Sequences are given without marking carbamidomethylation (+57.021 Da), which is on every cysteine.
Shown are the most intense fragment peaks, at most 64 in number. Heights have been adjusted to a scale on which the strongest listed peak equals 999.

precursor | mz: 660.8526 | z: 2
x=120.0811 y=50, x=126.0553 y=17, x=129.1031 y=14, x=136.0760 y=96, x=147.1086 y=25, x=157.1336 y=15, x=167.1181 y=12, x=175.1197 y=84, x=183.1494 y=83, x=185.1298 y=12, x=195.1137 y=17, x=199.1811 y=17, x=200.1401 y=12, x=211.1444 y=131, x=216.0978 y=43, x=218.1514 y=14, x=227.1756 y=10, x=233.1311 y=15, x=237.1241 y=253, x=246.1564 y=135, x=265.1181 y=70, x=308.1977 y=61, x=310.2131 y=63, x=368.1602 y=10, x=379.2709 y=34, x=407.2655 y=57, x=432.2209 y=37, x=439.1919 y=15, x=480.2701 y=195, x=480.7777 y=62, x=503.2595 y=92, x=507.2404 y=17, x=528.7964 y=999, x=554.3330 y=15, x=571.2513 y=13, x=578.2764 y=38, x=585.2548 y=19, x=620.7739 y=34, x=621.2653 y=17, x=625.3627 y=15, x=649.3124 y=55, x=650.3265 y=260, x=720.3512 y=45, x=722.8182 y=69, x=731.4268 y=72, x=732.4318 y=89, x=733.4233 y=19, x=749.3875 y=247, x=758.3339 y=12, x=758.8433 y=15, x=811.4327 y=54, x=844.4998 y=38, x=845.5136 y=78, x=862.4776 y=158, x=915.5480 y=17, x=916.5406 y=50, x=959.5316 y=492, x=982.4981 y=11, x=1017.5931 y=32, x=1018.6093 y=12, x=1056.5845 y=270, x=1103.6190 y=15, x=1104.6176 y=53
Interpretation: TYPPLVFAGEAR (confidence 99%)
Modifications: none
Molecular formula: C62H93N15O17
Precursor mass error: +2.5 ppm
Matched intensity: 71%
Protein match: Phospho-2-dehydro-3-deoxyheptonate aldolase (dhs, Q57DB6)
Species: Brucella abortus
Peaks accounted for: 120.08 (imm. F), 136.08 (imm. Y), 167.12 (int(PP-CO)), 175.12 (y1), 183.15 (int(PL-CO)), 195.11 (int(PP)), 211.14 (int(PL)), 237.12 (a2), 246.16 (y2), 265.12 (b2), 308.20 (int(PPL)), 310.21 (int(PLV)), 407.27 (int(PPLV)), 432.22 (y4), 480.27 (y9 2+), 503.26 (y5), 528.80 (y10 2+), 554.33 (int(PPLVF)), 650.33 (y6), 862.48 (y8), 959.53 (y9), 1056.58 (y10)

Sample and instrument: The analysed material came from Brucella abortus. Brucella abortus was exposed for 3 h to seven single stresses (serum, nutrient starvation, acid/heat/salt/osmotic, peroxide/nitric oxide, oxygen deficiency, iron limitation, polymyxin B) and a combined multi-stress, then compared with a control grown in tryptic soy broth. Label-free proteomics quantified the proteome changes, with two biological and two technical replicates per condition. Sample details: strain: 104-M; material: cells. Cleavage enzyme: trypsin. Instrument: Q Exactive.